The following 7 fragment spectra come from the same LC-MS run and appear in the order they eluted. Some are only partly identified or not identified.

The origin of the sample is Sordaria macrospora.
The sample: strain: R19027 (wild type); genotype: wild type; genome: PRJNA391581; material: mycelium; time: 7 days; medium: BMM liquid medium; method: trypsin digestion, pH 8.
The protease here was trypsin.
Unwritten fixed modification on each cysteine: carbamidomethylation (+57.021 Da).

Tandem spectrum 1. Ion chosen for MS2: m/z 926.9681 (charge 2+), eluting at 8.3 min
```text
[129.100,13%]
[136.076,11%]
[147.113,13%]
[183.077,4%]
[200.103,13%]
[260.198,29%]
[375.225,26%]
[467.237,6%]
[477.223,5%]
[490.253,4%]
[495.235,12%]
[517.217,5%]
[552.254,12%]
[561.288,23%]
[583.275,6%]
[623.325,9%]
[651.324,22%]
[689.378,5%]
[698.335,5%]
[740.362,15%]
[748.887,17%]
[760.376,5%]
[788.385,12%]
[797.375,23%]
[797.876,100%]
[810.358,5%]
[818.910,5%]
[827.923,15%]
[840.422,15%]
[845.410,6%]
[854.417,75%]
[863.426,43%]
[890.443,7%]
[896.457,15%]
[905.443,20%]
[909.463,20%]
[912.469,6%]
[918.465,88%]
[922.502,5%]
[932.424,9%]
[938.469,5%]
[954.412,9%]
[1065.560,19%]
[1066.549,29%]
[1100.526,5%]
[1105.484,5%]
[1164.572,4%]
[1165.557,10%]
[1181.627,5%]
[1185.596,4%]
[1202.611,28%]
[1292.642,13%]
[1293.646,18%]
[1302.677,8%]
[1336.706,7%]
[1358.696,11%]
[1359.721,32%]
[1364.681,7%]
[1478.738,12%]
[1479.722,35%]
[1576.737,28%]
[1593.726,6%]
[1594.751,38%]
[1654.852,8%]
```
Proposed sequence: no peptide assigned

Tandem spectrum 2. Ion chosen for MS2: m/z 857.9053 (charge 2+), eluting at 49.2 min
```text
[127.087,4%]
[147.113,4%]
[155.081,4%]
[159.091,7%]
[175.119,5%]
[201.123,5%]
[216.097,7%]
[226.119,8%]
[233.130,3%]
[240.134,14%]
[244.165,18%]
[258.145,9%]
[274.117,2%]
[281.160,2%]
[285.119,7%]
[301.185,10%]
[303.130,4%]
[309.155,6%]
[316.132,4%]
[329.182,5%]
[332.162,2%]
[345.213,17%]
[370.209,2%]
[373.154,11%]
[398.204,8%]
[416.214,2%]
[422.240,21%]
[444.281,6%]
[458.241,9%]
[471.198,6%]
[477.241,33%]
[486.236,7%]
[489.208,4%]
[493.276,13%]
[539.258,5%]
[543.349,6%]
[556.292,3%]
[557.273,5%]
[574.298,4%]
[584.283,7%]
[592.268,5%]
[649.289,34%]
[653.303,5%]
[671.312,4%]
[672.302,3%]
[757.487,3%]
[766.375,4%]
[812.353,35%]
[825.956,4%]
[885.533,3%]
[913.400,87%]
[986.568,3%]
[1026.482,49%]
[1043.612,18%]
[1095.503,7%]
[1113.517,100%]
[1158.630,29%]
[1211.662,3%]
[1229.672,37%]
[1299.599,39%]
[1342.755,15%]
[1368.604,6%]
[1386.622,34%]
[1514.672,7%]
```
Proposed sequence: LSGASWSITYGDGSASR
P(correct): 99%
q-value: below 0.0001
Stretches of unproven order: L1-S2, G13-S16
Labelled peaks: 175.119 y1+; 477.241 y5+; 592.268 y6+; 649.289 y7+; 812.353 y8+; 913.400 y9+; 1026.482 y10+; 1113.517 y11+; 1299.599 y12+; 1386.622 y13+; 201.123 b2+; 258.145 b3+; 329.182 b4+; 416.214 b5+; 1095.503 y11-H2O+; 240.134 b3-H2O+; 398.204 b5-H2O+; 584.283 b6-H2O+; 671.312 b7-H2O+; 301.185 a4+; 216.097 SGA internal; 274.117 SW internal; 303.130 SGAS internal; 159.091 immonium W

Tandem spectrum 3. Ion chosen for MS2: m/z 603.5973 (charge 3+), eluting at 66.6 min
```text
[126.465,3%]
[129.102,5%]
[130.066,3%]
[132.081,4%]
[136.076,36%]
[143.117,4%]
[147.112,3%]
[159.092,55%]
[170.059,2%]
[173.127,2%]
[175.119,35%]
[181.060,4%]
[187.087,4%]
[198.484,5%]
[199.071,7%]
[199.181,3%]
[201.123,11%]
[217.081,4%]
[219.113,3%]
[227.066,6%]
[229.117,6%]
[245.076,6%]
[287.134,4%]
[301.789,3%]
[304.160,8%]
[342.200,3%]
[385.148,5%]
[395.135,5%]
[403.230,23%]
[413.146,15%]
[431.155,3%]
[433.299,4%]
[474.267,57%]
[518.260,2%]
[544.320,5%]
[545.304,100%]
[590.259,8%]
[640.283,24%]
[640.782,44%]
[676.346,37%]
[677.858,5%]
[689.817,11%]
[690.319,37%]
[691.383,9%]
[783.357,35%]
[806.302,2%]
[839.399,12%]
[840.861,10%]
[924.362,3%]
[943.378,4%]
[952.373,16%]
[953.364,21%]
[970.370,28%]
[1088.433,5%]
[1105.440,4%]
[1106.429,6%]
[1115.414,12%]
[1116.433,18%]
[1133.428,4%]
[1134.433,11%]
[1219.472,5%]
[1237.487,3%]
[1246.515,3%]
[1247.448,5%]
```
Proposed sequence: EDWVTTSEYMAAVER, carrying a sodium ion in place of a proton (+21.982 Da) at an undetermined site
P(correct): 90%
Labelled peaks: 175.119 y1+; 304.160 y2+; 403.230 y3+; 474.267 y4+; 545.304 y5+; 676.346 y6+; 839.399 y7+; 640.283 y11++; 689.817 y12++; 245.076 b2+; 431.155 b3+; 970.370 b8+; 1133.428 b9+; 287.134 y2-NH3+; 227.066 b2-H2O+; 413.146 b3-H2O+; 952.373 b8-H2O+; 1115.414 b9-H2O+; 217.081 a2+; 1105.440 a9+; 173.127 VT-CO internal; 201.123 VT internal; 229.117 VE internal; 136.076 immonium Y; 159.092 immonium W

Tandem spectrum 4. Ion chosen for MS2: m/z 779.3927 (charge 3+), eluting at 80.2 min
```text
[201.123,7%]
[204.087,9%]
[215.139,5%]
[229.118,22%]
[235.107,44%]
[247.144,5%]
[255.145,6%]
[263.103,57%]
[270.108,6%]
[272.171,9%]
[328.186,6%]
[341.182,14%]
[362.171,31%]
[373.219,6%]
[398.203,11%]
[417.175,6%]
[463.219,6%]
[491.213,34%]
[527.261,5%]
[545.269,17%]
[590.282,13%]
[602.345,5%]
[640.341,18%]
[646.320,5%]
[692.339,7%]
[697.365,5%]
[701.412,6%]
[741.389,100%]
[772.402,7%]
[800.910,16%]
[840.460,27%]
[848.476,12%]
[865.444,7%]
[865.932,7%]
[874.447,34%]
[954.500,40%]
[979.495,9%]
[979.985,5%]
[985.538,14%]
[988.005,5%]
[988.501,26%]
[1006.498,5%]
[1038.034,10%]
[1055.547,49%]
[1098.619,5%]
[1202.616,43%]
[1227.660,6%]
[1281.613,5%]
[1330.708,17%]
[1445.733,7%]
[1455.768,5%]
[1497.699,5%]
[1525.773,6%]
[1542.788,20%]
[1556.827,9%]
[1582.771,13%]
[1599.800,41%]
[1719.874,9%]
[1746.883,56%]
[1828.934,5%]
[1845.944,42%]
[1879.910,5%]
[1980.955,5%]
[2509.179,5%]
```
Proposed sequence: DFVEVFGPDKFTNVTN(-nh3)GITPR
P(correct): 70%
Labelled peaks: 272.171 y2+; 373.219 y3+; 640.341 y6+; 741.389 y7+; 840.460 y8+; 954.500 y9+; 1055.547 y10+; 1202.616 y11+; 1330.708 y12+; 1445.733 y13+; 1542.788 y14+; 1599.800 y15+; 1746.883 y16+; 1845.944 y17+; 988.005 y18++; 263.103 b2+; 362.171 b3+; 491.213 b4+; 590.282 b5+; 1281.613 b11+; 255.145 y2-NH3+; 1525.773 y14-NH3+; 1582.771 y15-NH3+; 1828.934 y17-NH3+; 979.495 y18-NH3++; 235.107 a2+; 463.219 a4+; 201.123 VT internal; 215.139 IT internal; 229.118 VE internal; 247.144 FV internal; 270.108 GPD internal; 328.186 VEV internal; 341.182 PDK internal; 398.203 GPDK internal; 417.175 FGPD internal

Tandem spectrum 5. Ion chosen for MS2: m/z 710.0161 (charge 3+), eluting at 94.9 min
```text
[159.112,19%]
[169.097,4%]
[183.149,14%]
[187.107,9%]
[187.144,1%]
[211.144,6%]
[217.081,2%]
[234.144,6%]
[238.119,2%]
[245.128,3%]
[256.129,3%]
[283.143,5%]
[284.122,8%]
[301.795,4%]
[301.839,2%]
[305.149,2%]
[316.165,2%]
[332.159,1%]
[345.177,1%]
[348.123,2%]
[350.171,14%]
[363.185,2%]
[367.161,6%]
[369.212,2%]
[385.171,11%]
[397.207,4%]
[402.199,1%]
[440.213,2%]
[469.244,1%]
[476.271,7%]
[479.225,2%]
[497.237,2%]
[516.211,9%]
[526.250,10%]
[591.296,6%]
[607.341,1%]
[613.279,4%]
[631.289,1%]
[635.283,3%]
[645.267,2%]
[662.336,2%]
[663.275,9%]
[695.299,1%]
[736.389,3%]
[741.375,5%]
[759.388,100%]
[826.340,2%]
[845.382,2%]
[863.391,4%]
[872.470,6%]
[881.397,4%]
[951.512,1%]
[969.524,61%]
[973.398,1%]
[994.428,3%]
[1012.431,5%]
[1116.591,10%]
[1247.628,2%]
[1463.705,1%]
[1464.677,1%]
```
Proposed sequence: SVYFPASEMFPLPADLESK
P(correct): 99%
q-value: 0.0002
Stretches of unproven order: S1-V2, P5-A6, S7-E8, S18-K19
Labelled peaks: 234.144 y2+; 363.185 y3+; 476.271 y4+; 591.296 y5+; 662.336 y6+; 759.388 y7+; 872.470 y8+; 969.524 y9+; 1116.591 y10+; 1247.628 y11+; 1463.705 y13+; 187.107 b2+; 350.171 b3+; 497.237 b4+; 881.397 b8+; 345.177 y3-H2O+; 741.375 y7-H2O+; 951.512 y9-H2O+; 169.097 b2-H2O+; 332.159 b3-H2O+; 479.225 b4-H2O+; 863.391 b8-H2O+; 994.428 b9-H2O+; 159.112 a2+; 469.244 a4+; 183.149 PL-CO internal; 211.144 PL internal; 217.081 SE internal; 238.119 PAS-H2O internal; 245.128 FP internal; 256.129 PAS internal; 284.122 PAD internal; 316.165 FPA internal; 348.123 SEM internal; 385.171 PASE internal; 397.207 LPAD internal; 516.211 PASEM internal; 526.250 PADLE internal; 607.341 PLPADL internal; 613.279 PADLES internal; 663.275 PASEMF internal

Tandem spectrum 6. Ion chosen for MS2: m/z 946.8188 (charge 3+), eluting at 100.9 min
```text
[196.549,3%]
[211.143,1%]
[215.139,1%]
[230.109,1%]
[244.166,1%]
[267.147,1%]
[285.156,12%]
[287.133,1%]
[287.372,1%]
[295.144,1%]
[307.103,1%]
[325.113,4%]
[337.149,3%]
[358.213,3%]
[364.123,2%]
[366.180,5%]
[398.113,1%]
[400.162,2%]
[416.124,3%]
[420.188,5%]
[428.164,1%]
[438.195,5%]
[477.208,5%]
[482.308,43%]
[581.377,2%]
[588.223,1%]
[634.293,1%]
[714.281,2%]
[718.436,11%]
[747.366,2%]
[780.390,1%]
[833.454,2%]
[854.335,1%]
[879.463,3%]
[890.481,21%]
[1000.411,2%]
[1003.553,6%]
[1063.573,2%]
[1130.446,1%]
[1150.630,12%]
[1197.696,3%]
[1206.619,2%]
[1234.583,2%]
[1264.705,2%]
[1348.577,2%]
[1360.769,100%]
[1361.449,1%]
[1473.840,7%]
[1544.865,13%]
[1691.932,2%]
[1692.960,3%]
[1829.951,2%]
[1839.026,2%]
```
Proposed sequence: ID(-h2o)GCTGQGTQFFALPLFLGDHVPPLR
P(correct): 80%
Labelled peaks: 482.308 y4+; 581.377 y5+; 718.436 y6+; 833.454 y7+; 890.481 y8+; 1003.553 y9+; 1150.630 y10+; 1360.769 y12+; 1473.840 y13+; 1544.865 y14+; 1691.932 y15+; 1839.026 y16+; 428.164 b4+; 714.281 b7+; 1000.411 b10+; 854.335 b9-H2O+; 1130.446 b11-NH3+; 1348.577 b13-NH3+; 400.162 a4+; 211.143 LP internal; 267.147 FF-CO internal; 287.133 TGQ internal; 295.144 FF internal; 358.213 PLF internal; 366.180 FFA internal; 416.124 D(-h2o)GCT internal

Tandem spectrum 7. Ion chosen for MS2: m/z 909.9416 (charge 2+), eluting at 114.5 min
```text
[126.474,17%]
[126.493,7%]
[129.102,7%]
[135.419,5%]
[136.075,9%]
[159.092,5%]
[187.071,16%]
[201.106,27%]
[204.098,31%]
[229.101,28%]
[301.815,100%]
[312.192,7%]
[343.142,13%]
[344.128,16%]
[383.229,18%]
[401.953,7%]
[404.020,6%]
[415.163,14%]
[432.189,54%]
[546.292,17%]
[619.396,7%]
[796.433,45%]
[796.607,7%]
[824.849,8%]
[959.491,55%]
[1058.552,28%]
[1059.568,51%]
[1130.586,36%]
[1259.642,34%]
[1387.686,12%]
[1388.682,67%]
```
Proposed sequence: (fo)-LLGAYLHYVAEEPMNA
P(correct): 90%
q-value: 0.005
Stretches of unproven order: L1-G3, L6-H7, A10-E12, P13-M14, N15-A16
Labelled peaks: 204.098 y2+; 432.189 y4+; 312.192 b3+; 383.229 b4+; 546.292 b5+; 796.433 b7+; 959.491 b8+; 1058.552 b9+; 1387.686 b12+; 187.071 y2-NH3+; 415.163 y4-NH3+; 201.106 PM-CO internal; 229.101 PM internal; 343.142 PMN internal; 136.075 immonium Y